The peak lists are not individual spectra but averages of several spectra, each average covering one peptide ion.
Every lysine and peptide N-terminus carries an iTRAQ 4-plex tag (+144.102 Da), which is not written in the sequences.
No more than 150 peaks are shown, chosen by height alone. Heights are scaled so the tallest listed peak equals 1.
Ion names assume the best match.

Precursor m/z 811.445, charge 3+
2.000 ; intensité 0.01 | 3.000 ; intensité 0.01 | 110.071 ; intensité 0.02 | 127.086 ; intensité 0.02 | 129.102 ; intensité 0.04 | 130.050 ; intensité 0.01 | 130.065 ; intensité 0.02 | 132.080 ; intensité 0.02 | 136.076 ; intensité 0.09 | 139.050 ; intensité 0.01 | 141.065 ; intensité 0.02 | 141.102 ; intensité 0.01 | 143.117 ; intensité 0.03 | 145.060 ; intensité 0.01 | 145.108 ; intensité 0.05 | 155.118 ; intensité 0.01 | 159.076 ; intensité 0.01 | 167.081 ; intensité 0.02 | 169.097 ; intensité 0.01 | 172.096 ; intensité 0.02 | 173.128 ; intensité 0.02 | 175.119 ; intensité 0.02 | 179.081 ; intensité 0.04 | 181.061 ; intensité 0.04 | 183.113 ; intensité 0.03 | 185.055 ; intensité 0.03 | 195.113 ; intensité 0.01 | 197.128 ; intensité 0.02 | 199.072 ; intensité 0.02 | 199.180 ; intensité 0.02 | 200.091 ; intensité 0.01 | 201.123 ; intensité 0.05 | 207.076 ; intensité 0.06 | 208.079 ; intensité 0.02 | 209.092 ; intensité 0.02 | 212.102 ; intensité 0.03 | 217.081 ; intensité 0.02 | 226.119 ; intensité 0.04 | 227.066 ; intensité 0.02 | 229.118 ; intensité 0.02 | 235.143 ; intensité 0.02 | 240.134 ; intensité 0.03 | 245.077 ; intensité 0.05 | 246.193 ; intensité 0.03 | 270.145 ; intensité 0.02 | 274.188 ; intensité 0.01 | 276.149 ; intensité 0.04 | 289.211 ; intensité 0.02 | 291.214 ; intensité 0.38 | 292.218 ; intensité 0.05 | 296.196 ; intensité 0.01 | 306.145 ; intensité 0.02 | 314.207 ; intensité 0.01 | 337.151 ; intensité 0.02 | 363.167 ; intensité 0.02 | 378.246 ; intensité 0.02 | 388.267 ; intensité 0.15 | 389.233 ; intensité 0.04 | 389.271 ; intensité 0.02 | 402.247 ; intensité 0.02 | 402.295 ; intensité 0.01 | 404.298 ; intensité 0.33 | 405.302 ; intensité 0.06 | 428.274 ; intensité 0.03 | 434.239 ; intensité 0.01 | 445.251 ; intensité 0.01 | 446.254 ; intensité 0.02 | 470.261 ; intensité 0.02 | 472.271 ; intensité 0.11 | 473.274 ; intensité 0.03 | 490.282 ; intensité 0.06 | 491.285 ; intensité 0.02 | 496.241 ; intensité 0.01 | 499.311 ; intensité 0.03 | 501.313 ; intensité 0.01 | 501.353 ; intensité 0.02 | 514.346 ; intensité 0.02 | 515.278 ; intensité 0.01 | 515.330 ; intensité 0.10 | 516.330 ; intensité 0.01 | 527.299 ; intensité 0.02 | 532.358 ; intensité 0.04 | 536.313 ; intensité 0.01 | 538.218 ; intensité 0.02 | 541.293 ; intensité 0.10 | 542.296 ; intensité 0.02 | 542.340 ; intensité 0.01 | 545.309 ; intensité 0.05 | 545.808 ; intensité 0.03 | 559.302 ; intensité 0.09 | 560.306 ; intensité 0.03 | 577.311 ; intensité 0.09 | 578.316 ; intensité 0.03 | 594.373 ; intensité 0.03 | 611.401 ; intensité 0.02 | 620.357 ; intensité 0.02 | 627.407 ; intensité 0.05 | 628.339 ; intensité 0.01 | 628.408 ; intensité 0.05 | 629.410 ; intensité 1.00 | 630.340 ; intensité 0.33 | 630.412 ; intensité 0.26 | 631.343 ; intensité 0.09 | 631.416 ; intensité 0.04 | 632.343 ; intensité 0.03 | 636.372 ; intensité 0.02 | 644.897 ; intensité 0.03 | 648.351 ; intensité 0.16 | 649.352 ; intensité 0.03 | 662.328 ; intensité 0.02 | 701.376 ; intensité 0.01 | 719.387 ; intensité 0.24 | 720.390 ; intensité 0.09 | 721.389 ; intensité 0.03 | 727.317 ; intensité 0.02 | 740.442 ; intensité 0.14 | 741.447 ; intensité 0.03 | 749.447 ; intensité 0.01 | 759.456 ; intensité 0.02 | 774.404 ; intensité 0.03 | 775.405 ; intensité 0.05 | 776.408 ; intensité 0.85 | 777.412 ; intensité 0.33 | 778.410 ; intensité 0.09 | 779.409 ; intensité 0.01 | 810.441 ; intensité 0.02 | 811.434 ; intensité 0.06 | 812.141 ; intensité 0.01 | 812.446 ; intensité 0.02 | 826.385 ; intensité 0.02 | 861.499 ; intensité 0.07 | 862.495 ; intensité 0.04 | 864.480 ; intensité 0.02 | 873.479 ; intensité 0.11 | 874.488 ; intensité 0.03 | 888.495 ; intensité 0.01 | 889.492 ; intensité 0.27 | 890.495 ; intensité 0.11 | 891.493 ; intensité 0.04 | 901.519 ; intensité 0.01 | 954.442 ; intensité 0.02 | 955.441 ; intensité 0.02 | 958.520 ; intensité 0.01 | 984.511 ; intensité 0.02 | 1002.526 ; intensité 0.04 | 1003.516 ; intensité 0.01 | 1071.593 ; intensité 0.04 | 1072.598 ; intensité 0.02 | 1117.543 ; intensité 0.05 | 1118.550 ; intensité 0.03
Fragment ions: 141.07 is internal SA-H2O, 145.11 is tag ion, 159.08 is internal SA, 173.13 is internal IS-CO, 183.11 is internal IS-H2O, 201.12 is internal IS, 217.08 is internal DE-CO, 226.12 is internal PQ, 227.07 is internal DE-H2O, 229.12 is internal LD, 245.08 is internal DE, 274.19 is y1-NH3+, 276.15 is b1+, 291.21 is y1+, 292.22 is y1+ iso1, 296.20 is internal IIS-H2O, 314.21 is internal IIS, 389.23 is b2+, 404.30 is y2+, 405.30 is y2+ iso1, 472.27 is b3-H2O+, 473.27 is b3-H2O+ iso1, 490.28 is b3+, 491.29 is b3+ iso1, 514.35 is y3-H2O+, 515.33 is y3-NH3+, 516.33 is y3-NH3+ iso1, 532.36 is y3+, 559.30 is b4-H2O+, 560.31 is b4-H2O+ iso1, 577.31 is b4+, 578.32 is b4+ iso1, 611.40 is y4-H2O+, 620.36 is a5+, 629.41 is y4+, 630.34 is b5-H2O+, 630.41 is y4+ iso1, 631.34 is b5-H2O+ iso1, 631.42 is y4+ iso2, 632.34 is b5-H2O+ iso2, 648.35 is b5+, 649.35 is b5+ iso1, 701.38 is b6-H2O+, 719.39 is b6+, 720.39 is b6+ iso1, 721.39 is b6+ iso2, 740.44 is y5-H2O+, 741.45 is y5-H2O+ iso1, 776.41 is b7+, 777.41 is b7+ iso1, 778.41 is b7+ iso2, 779.41 is b7+ iso3, 811.43 is p+++, 861.50 is a8+, 862.50 is a8+ iso1, 873.48 is y6+, 874.49 is y6+ iso1, 889.49 is b8+, 890.50 is b8+ iso1, 891.49 is b8+ iso2, 984.51 is y7-H2O+, 1002.53 is y7+, 1003.52 is y7+ iso1, 1071.59 is b10-H2O+, 1072.60 is b10-H2O+ iso1, 1117.54 is y8+, 1118.55 is y8+ iso1
Top hit: MITSAAGIISLLDEDEPQLK
Posterior probability: 99%
Modifications: only the fixed ones | Residues whose order the peaks leave open: I9-L12, D15-E16

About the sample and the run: Sample: Plasmodium falciparum. Which fragmentation method? HCD.